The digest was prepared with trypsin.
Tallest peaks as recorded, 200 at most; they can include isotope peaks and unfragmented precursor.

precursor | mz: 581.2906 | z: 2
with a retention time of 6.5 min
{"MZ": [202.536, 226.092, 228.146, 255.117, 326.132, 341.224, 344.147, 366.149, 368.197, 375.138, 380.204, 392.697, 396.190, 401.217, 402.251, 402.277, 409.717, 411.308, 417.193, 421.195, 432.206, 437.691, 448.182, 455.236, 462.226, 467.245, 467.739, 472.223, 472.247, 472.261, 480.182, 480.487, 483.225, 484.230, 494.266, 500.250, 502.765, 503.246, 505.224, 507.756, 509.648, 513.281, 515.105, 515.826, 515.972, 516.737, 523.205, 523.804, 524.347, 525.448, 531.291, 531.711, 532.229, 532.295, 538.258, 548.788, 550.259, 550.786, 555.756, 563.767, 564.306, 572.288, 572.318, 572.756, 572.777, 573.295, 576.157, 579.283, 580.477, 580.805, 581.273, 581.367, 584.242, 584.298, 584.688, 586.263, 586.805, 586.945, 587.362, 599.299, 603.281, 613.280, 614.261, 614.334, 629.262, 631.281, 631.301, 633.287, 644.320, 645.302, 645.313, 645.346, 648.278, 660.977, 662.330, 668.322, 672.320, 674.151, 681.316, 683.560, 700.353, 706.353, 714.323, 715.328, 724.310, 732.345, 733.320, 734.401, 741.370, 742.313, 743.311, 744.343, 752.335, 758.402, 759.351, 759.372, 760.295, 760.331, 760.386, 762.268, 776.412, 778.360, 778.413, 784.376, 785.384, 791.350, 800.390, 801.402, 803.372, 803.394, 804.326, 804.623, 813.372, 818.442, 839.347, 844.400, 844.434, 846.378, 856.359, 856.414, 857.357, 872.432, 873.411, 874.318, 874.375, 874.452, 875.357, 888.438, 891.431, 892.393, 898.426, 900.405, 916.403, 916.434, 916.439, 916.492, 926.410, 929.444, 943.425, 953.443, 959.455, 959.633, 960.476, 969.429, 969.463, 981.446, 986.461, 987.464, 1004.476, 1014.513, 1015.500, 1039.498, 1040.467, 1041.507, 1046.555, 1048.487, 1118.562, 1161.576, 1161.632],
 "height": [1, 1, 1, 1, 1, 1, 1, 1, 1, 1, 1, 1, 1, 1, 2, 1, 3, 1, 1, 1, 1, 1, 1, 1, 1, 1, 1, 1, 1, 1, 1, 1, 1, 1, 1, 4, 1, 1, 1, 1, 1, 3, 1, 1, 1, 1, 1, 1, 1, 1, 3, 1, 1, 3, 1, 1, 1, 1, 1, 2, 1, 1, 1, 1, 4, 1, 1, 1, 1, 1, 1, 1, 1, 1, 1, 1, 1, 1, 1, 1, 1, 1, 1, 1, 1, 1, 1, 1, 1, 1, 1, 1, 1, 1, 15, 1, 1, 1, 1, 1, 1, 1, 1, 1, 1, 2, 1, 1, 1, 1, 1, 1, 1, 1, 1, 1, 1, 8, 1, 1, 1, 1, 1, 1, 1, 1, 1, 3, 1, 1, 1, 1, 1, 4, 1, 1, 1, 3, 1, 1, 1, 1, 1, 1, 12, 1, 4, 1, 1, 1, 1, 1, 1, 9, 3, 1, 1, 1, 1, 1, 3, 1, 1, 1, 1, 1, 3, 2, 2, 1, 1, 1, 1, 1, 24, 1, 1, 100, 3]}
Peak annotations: 326.13 = b3-H2O, 344.15 = b3, 375.14 = internal-MEN, 402.25 = y3, 409.72 = y6++, 417.19 = internal-RME, 437.69 = b7++, 483.23 = b4-NH3, 500.25 = b4, 513.28 = y4-H2O, 531.29 = y4, 572.29 = prec-H2O++, 572.78 = prec-NH3++, 613.28 = b5-H2O, 614.26 = b5-NH3, 631.28 = b5, 644.32 = y5-H2O, 645.30 = y5-NH3, 662.33 = y5, 742.31 = b6-H2O, 743.31 = b6-NH3, 760.33 = b6, 801.40 = y6-NH3, 818.44 = y6, 846.38 = a7, 856.36 = b7-H2O, 857.36 = b7-NH3, 874.38 = b7, 916.43 = y7-NH3, 969.46 = b8-H2O, 1046.56 = y8, 1161.58 = prec
Proposed peptide: DLDRMENIR
Chance of being right: 99%
Alternative assignments: n/a
Mass error: +5.0 ppm | Matched intensity: 66% | Cleavages seen: 6 of 8 | Neutral mass: 1160.567 Da | Order taken from the database: L2-D3, I8-R9